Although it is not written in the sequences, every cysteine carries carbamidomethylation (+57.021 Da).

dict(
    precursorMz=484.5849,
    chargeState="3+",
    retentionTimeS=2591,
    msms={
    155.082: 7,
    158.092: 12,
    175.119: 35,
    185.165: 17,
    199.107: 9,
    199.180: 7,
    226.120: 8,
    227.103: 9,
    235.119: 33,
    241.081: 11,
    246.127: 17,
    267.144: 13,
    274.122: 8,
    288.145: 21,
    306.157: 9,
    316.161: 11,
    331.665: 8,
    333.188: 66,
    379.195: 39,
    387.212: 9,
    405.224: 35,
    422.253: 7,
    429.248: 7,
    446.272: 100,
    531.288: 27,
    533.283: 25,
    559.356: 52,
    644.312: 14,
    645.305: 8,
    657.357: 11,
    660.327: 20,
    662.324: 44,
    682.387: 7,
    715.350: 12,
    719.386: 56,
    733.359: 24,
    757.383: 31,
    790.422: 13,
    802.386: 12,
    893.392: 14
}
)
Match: HPAVQEACIIGTR - 99%
PTMs: only the fixed ones
Formula: C61H102N20O19S
Calculated mass: 1450.7351 Da
Matched intensity: 73%
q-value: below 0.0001
Protein match: Long-chain-fatty-acid-CoA ligase (Acyl-CoA synthetase (AMP-forming)/AMP-acid ligase II) (fadD, Q1LK14)
Residues: 481-493
Organism: Cupriavidus metallidurans
Neutral mass: 1450.733 Da
Order not fixed by the main ion series: H1-P2, G11-T12
Identified fragments: 158.092 is y1-NH3 | 175.119 is y1 | 235.119 is b2 | 246.127 is int(CI-CO) | 267.144 is b5^2+ | 274.122 is int(CI) | 288.145 is b3-H2O | 306.157 is b3 | 316.161 is y3-NH3 | 331.665 is b6^2+ | 333.188 is y3 | 387.212 is b4-H2O | 405.224 is b4 | 429.248 is y4-NH3 | 446.272 is y4 | 533.283 is b5 | 559.356 is y5 | 644.312 is b6-H2O | 662.324 is b6 | 715.350 is b7-H2O | 719.386 is y6 | 733.359 is b7 | 790.422 is y7 | 893.392 is b8

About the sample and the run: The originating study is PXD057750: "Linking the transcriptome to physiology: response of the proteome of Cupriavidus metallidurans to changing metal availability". Sample organism: Cupriavidus metallidurans CH34. The enzyme used for digestion was trypsin. Instrument: Orbitrap Exploris 480, HCD.